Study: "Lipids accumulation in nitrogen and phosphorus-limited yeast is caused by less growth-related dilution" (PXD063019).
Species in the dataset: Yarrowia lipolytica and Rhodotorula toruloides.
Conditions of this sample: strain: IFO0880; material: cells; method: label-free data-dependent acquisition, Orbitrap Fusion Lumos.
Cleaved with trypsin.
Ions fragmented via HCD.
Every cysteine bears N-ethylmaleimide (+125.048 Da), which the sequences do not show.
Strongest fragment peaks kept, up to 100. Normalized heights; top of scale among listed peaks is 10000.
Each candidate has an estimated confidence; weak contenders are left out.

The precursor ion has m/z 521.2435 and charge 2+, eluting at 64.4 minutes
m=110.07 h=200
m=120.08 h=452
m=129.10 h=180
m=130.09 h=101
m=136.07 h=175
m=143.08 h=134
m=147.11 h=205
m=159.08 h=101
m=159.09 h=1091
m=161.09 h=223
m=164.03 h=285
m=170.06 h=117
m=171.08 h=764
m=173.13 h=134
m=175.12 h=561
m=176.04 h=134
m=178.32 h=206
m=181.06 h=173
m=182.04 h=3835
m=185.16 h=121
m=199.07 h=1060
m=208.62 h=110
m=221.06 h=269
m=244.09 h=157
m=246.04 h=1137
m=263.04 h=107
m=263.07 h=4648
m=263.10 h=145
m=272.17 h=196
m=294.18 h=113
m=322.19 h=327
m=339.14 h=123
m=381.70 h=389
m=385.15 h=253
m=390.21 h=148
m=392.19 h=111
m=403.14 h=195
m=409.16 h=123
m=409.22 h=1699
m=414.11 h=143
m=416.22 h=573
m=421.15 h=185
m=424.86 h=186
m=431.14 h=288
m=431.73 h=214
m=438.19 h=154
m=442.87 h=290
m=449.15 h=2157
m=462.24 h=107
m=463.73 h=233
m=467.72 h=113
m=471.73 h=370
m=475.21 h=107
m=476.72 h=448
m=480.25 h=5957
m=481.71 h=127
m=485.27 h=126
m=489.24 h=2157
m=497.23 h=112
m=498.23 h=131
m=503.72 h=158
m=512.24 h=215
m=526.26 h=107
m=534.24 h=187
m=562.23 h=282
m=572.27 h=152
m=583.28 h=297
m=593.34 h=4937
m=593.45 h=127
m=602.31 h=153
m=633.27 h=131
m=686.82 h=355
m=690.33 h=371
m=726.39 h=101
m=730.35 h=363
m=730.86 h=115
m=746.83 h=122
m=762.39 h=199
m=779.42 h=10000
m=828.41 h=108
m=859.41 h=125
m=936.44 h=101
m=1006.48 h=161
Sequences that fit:
* DM(+15.99)WLASFR	99%
PTMs: oxidation on M2
Monoisotopic mass: 1040.4750 Da
Error: -2.4 ppm
Matched intensity: 71%
Bond coverage: 7 of 7
Fragment annotation: Imm-F = 120.08, int AS = 159.08, Imm-W = 159.09, y1 = 175.12, b2-CH4SO = 199.07, b2 = 263.07, y2 = 322.19, y6-NH3^2+ = 381.70, b3-CH4SO = 385.15, y6^2+ = 390.21, y3-NH3 = 392.19, y3 = 409.22, a3 = 421.15, b3-H2O = 431.14, y7-CH4SO^2+ = 431.73, b3 = 449.15, y4-H2O = 462.24, y7^2+ = 463.73, y4 = 480.25, parent-CH4SO^2+ = 489.24, parent-H2O^2+ = 512.24, b4 = 562.23, y5 = 593.34, b5 = 633.27, y6-NH3 = 762.39, y6 = 779.42